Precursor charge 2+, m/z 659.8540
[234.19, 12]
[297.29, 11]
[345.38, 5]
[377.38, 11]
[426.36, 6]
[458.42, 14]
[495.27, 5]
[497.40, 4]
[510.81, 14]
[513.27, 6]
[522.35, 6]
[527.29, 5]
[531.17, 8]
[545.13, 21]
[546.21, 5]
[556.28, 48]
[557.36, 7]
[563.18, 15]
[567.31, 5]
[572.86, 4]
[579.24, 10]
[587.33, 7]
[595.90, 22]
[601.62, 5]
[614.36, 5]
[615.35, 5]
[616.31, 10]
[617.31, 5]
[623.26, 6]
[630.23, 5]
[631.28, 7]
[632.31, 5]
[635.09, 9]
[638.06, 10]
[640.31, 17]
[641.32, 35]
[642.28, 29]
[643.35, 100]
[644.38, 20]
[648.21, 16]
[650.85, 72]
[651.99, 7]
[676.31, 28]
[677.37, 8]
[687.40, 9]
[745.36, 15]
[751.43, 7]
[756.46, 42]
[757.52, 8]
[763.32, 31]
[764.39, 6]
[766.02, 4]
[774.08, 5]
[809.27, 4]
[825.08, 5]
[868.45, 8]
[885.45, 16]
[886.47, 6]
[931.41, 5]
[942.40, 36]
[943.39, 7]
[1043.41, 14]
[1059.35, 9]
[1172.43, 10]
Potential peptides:
* GAFTGEISPAQIK: 99%
PTMs: none
Explained intensity: 63%
From protein: Triosephosphate isomerase (BEMITA_LOCUS9604, A0A7S5HG25)
Location: 71-83
Species: Bemisia tabaci
Order not fixed by the main ion series: P9-A10
Peak identities:
| m/z | ion |
|---|---|
| 522.35 | y10^2+ |
| 545.13 | b6-H2O |
| 556.28 | y5 |
| 557.36 | y5 M+1 |
| 563.18 | b6 |
| 595.90 | y11^2+ |
| 631.28 | y12^2+ |
| 643.35 | y6 |
| 644.38 | y6 M+1 |
| 650.85 | parent-H2O^2+ |
| 676.31 | b7 |
| 677.37 | b7 M+1 |
| 745.36 | b8-H2O |
| 756.46 | y7 |
| 757.52 | y7 M+1 |
| 763.32 | b8 |
| 764.39 | b8 M+1 |
| 868.45 | y8-NH3 |
| 885.45 | y8 |
| 886.47 | y8 M+1 |
| 931.41 | b10 |
| 942.40 | y9 |
| 943.39 | y9 M+1 |
| 1043.41 | y10 |
| 1059.35 | b11 |
| 1172.43 | b12 |

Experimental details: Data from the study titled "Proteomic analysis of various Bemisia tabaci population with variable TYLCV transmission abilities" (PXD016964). The analysed material came from Bemisia tabaci. Sample conditions: material: whole adult insects; medium: cotton seedlings. The digesting enzyme was trypsin. Instrument of acquisition: LTQ Orbitrap Velos. Fragment tolerance: 0.5 m/z.